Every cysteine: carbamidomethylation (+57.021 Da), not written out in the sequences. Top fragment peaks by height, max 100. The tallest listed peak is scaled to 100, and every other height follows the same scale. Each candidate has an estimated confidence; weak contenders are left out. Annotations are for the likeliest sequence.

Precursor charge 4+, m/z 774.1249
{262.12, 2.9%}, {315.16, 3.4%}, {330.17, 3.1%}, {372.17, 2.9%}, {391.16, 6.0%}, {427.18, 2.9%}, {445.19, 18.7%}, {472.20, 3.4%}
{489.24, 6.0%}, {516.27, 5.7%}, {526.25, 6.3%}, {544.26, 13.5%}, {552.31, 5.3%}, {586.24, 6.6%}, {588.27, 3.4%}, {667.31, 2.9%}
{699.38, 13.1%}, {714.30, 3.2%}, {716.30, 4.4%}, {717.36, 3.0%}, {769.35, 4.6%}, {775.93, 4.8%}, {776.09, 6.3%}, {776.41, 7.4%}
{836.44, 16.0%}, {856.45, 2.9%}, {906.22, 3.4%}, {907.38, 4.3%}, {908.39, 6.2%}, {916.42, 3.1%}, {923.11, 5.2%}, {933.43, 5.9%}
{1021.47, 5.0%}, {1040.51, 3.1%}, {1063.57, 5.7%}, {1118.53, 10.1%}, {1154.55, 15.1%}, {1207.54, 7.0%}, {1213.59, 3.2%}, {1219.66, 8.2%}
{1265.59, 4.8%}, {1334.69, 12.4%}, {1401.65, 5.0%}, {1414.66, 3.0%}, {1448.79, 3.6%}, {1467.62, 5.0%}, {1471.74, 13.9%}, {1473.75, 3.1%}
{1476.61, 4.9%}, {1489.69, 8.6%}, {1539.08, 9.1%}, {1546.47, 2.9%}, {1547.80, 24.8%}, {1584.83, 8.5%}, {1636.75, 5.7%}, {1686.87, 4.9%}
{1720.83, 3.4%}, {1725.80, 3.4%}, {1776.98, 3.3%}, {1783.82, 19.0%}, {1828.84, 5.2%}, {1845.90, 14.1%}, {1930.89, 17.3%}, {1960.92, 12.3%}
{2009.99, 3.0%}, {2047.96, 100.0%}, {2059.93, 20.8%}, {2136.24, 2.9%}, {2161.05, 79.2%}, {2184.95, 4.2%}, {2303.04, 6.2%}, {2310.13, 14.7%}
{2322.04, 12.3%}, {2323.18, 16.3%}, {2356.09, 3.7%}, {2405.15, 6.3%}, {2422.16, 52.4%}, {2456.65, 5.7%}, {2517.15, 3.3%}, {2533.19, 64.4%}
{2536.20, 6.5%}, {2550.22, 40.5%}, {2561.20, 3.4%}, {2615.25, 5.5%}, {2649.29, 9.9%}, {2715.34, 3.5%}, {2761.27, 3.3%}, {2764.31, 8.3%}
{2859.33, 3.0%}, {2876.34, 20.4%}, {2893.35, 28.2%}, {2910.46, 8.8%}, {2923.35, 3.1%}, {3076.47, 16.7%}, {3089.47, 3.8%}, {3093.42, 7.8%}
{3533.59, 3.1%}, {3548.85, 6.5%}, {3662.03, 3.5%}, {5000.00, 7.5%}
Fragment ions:
262.12,int. NF
330.17,b3+
427.18,b4-H2O+
445.19,b4+
472.20,int. EDVQ
489.24,int. VQNF
516.27,a5+
526.25,b5-H2O+
544.26,b5+
552.31,y4+
699.38,y5+
836.44,y6+
933.43,b8+
1063.57,y9+
1154.55,y20++
1219.66,y11+
1334.69,y12+
1471.74,y13+
1584.83,y14+
1845.90,y16+
1960.92,y17+
2047.96,y18+
2161.05,y19+
2405.15,y21-NH3+
2422.16,y21+
2533.19,y22-NH3+
2550.22,y22+
2649.29,y23+
2764.31,y24+
2876.34,y25-NH3+
2893.35,y25+
Candidate: SIEDVQNFLSDCTIHDGVAGVHFIYTR (confidence 99%)
Modifications: only the fixed ones | Calculated monoisotopic mass: 3092.4662 Da | Precursor error: +1.4 ppm | Share of listed intensity explained: 58% | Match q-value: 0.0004 | Protein: Heterogeneous nuclear ribonucleoprotein F (Hnrnpf, Q9Z2X1) | Location: 23-49 | Organism: Mus musculus | Precursor neutral mass: 3092.470 Da | Residues the ladder does not order: S1-I2, C12-T13, G17-V18, A19-V21, I24-R27

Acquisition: organism=Mus musculus. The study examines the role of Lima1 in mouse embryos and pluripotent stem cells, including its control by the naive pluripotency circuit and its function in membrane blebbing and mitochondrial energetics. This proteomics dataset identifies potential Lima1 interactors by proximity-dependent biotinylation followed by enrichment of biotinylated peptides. Sample details: treatment: proximity-dependent biotinylation of Lima1 interactors; extract: anti-biotin antibody enrichment of biotinylated peptides. Peptides were generated by digestion with trypsin. Note that the instrument was timsTOF Pro. Processing: isotope clusters collapsed and converted to charge 1; other peaks left as measured.